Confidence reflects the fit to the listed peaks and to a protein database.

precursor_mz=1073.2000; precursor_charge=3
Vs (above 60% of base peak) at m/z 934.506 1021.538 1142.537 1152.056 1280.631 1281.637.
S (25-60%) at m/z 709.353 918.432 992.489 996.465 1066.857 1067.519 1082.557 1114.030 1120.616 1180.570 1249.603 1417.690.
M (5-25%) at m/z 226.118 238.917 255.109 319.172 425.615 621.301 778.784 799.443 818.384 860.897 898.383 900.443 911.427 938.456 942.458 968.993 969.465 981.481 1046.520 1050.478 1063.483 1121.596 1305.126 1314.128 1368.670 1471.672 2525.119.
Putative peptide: FKDSIQTLGHVDSSGQVHC(cam)VSPLLYESGR via the M+1 peak
Est. probability: 90%
Other possibilities: none close
Modifications: carbamidomethylation on C19 | Chemical formula: C139H218N40O46S | Monoisotopic mass: 3215.5670 Da
Ion assignments:
y3 319.172
y12++ 709.353
b17++ 900.443
y8 934.506
y17++ 938.456
b18++ 968.993
y9 1021.538
prec-H2O+++ 1066.857
y20++ 1114.030
y10 1120.616
y21++ 1142.537
y23++ 1249.603
y11 1280.631
y11 iso1 1281.637
y24-NH3++ 1305.126
y12 1417.690

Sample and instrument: Sample organism: Homo sapiens. Sample conditions: material: saphenous vein tissue; clinical group: normal saphenous vein; extract: 4 M guanidine hydrochloride extract. The protease used was trypsin. Ions fragmented via HCD.